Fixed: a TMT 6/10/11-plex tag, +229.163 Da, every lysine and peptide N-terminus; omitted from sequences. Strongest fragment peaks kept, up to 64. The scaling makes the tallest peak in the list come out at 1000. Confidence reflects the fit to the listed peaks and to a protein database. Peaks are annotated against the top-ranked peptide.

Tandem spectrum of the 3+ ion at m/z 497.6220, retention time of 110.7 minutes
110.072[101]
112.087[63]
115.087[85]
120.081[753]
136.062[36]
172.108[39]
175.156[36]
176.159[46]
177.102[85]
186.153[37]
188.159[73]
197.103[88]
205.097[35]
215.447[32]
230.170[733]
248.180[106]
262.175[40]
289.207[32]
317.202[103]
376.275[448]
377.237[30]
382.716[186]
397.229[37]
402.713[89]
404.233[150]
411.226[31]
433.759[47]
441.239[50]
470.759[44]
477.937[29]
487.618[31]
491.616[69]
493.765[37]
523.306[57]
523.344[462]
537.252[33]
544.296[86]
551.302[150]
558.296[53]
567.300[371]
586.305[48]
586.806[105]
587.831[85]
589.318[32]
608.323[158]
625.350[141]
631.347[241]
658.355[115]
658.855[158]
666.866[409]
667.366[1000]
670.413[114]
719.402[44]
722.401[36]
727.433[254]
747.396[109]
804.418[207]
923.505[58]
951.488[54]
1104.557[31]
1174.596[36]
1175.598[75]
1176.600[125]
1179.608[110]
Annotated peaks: 112.09 [immonium R-NH3] | 120.08 [immonium F] | 177.10 [FG-CO internal] | 205.10 [FG internal] | 230.17 [tag ion] | 262.18 [y2++] | 289.21 [a1] | 317.20 [b1] | 376.28 [y1] | 382.72 [b5++] | 402.71 [b6-NH3++] | 404.23 [b2] | 411.23 [b6++] | 433.76 [y5-NH3++] | 491.62 [p-H2O+++] | 523.31 [a3] | 523.34 [y2] | 551.30 [b3] | 558.30 [b8++] | 587.83 [y8++] | 608.32 [b4] | 670.41 [y3] | 727.43 [y4] | 747.40 [b5-NH3] | 804.42 [b6-NH3] | 951.49 [b7-NH3]
Possible identities: {"SSFGRGFFK": "99%"}
Elemental formula: C65[13C]8H109N15[15N]2O16
Calculated monoisotopic mass: 1489.8447 Da
Matched intensity: 52%
Backbone bonds with an ion: 8 of 8
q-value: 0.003
Source protein: Liprin-beta-1 (PPFIBP1, Q86W92)
Protein positions: 523-531
Protein's organism: Homo sapiens
Neutral mass: 1489.844 Da
Residues the ladder does not order: none

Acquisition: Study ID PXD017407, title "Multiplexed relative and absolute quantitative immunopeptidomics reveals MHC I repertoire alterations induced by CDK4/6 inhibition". Sample source (organism): Homo sapiens. Conditions of this sample: strain: IPC-298; material: cultured cells; extract: MHC class I immunoprecipitated peptides. The sample was digested using trypsin. MS instrument: Q Exactive HF | fragmentation: HCD.